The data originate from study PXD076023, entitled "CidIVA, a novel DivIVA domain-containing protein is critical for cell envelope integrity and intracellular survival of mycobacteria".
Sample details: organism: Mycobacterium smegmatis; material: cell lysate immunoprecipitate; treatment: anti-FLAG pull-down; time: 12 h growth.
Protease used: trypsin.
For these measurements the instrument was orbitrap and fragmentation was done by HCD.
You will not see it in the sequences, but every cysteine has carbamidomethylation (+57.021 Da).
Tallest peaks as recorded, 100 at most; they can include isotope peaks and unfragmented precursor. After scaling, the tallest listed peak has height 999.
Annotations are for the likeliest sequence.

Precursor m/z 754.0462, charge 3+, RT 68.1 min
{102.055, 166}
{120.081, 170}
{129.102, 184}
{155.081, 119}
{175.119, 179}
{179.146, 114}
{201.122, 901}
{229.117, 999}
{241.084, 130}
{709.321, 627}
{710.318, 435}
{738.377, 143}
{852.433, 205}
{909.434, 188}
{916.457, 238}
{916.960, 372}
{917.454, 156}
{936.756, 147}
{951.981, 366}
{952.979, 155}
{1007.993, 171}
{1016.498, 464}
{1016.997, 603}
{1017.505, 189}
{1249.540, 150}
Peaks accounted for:
imm E	102.055
imm F	120.081
y1	175.119
a2	201.122
b2	229.117
y6	709.321
y6 13C	710.318
y13++	738.377
y15++	852.433
y8	909.434
y16++	916.457
y16++ 13C	916.960
y16++ 13C2	917.454
y17++	951.981
y18-NH3++	1007.993
y18++	1016.498
y18++ 13C	1016.997
y18++ 13C2	1017.505
Ranking:
* VEEAQLDRAPIQ(+0.98)TVGENFSR - 0.85
Modifications: deamidation on Q12 | Monoisotopic mass: 2259.1131 Da | Mass error: +1.6 ppm | Matched intensity: 87% | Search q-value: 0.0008 | Precursor neutral mass: 2259.117 Da | Residues whose order the peaks leave open: V1-E2, L6-D7, R8-Q12, T13-V14, G15-S19